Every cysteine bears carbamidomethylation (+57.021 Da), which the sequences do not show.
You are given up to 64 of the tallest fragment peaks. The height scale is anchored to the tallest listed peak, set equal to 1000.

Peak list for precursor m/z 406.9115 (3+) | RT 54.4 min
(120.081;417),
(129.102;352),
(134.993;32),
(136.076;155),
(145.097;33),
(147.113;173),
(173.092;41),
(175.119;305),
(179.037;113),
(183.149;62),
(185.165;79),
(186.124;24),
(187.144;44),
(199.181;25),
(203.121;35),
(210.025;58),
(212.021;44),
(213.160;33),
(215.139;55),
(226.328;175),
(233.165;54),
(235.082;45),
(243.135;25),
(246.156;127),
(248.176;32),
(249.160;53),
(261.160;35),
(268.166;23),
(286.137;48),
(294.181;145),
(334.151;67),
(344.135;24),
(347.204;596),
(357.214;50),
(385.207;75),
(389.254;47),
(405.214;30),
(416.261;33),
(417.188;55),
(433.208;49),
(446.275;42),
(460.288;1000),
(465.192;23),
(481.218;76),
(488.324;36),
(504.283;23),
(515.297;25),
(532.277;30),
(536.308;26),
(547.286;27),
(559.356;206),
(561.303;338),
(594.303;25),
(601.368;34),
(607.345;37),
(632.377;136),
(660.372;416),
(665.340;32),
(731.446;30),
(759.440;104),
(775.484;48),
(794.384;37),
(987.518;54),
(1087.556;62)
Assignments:
y1	175.119
y2	246.156
y3	347.204
y4	460.288
y5	559.356
b3	389.254
b4	446.275
b5	561.303
b6	660.372
b7	759.440
b3-H2O²⁺	186.124
a2	248.176
a6	632.377
a7	731.446
TA-CO internal	145.097
TA internal	173.092
VL-CO internal	185.165
LT-CO internal	187.144
VL internal	213.160
LT internal	215.139
FL-CO internal	233.165
FL internal	261.160
LGDV internal	385.207
FLGD internal	433.208
Imm-F	120.081
Peptide candidates:
1) KFLGDVVLTAR, probability 99%
Modifications: none
Chemical formula: C56H95N15O15
Theoretical neutral mass: 1217.7132 Da
Precursor error: -0.4 ppm
Bond coverage: 8 of 10
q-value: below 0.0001
Neutral mass: 1217.713 Da
Residues whose order the peaks leave open: K1-L3

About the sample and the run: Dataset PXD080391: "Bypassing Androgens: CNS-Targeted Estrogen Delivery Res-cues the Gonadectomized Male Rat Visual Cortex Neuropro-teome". The sample derives from Rattus norvegicus. Experimental condition: strain: Brown Norway; material: visual cortex; treatment: orchiectomy. For digestion, trypsin was used. What were the spectra measured on? Orbitrap Exploris 480.